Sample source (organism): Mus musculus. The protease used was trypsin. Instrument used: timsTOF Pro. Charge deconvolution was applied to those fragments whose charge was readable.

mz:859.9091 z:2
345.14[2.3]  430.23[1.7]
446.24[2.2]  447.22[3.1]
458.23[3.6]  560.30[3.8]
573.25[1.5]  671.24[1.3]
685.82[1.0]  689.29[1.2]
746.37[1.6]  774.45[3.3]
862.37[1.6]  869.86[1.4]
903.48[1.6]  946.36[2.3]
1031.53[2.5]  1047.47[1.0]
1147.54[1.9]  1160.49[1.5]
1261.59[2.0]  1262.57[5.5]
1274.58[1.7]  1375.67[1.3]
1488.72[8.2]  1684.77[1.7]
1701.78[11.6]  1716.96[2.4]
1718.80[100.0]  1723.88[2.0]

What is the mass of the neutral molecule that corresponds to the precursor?
1717.804 Da, i.e. (m/z − 1.00728) × 2.

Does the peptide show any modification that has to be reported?
Yes: hydroxyisobutyrylation on K9.

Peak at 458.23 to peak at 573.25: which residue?
Subtraction gives 115.02, which matches the residue mass of aspartate (D) (115.03).

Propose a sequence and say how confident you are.
TENLDDEEK[hydroxyisobutyryl]LNNAK 90%

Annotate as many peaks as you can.
446.24 is y4 | 1031.53 is y8 | 1261.59 is y10 | 1488.72 is y12 | 345.14 is b3 | 458.23 is b4 | 573.25 is b5 | 946.36 is b8 | 1160.49 is b9 | 671.24 is b6-NH3 | 430.23 is a4

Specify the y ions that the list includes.
y4, y8, y10 and y12.

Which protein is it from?
Plastin-2 (Lcp1, Q61233), residues 571 to 584.

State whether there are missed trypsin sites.
Missed cleavages: none.

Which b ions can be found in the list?
b3, b4, b5, b8 and b9.